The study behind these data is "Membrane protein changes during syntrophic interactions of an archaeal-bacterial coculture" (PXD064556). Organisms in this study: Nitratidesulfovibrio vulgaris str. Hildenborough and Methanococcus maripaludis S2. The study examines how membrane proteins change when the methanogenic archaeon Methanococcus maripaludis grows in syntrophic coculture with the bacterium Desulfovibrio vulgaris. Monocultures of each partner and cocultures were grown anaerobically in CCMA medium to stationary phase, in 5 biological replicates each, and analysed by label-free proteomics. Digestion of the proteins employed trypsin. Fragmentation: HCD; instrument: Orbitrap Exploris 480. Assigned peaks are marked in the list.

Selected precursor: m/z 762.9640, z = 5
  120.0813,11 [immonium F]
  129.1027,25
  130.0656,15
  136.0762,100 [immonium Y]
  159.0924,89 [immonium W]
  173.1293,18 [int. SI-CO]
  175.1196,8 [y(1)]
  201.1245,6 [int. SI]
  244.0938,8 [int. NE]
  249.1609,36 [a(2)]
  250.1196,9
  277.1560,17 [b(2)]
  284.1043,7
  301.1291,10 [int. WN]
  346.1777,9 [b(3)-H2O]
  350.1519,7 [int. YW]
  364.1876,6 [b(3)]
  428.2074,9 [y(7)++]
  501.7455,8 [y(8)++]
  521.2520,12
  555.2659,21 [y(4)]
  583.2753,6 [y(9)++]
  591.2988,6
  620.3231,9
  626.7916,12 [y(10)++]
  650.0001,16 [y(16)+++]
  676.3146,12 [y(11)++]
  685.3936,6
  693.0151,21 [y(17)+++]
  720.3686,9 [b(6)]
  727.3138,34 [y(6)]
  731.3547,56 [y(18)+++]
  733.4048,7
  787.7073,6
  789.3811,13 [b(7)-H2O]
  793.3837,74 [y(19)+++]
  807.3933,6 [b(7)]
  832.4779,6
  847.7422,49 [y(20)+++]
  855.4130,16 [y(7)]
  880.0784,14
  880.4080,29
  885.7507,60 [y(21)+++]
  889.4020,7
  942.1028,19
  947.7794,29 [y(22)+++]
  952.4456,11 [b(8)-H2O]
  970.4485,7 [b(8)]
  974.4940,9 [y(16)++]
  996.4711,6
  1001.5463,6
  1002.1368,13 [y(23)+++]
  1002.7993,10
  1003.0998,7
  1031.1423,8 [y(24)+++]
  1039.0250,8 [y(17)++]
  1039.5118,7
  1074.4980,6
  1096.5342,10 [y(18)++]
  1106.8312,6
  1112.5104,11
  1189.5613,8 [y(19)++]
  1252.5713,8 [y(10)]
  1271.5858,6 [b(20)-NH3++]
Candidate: IYSINESYWNYWDEPTREIVSYFKGDHNER - confident, 99%
Modifications: none
Molecular formula: C174H240N44O54
Calculated monoisotopic mass: 3809.7387 Da
Backbone bonds with an ion: 19 of 29
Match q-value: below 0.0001
Protein's organism: Nitratidesulfovibrio vulgaris
Observed mass: 3809.784 Da